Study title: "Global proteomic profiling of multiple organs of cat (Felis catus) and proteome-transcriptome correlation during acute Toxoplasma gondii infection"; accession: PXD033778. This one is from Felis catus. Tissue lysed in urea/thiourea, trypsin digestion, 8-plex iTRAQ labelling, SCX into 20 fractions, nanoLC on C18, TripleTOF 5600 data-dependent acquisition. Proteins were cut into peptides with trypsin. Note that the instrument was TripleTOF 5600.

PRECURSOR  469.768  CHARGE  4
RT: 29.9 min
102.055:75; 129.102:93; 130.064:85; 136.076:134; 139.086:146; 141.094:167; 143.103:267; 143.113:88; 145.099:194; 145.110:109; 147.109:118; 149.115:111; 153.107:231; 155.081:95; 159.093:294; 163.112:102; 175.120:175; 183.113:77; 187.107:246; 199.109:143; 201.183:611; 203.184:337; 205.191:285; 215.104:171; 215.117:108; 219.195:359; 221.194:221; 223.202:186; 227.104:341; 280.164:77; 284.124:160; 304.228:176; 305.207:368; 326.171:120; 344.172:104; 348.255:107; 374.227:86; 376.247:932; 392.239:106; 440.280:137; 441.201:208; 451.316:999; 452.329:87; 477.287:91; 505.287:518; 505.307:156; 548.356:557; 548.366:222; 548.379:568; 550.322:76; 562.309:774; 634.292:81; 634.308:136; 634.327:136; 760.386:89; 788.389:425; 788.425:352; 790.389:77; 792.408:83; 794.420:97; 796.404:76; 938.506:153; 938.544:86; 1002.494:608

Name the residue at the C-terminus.
Lysine, i.e. K.

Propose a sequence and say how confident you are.
[+304.2054]-AEGPEVDVNLPK[+304.2054]
Probability correct: 99%

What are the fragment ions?
102.055 -> imm(E) | 284.124 -> int EGP | 326.171 -> int PEV | 348.255 -> a(1) | 376.247 -> b(1) | 451.316 -> y(1) | 505.287 -> b(2) | 548.366 -> y(2) | 562.309 -> b(3) | 1002.494 -> b(7)

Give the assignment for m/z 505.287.
Peak m/z 505.287 -> b(2): the first 2 residues (AE), charge 1+.

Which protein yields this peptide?
AHNAK nucleoprotein (AHNAK, A0ABI8ARF9), residues 685 to 696.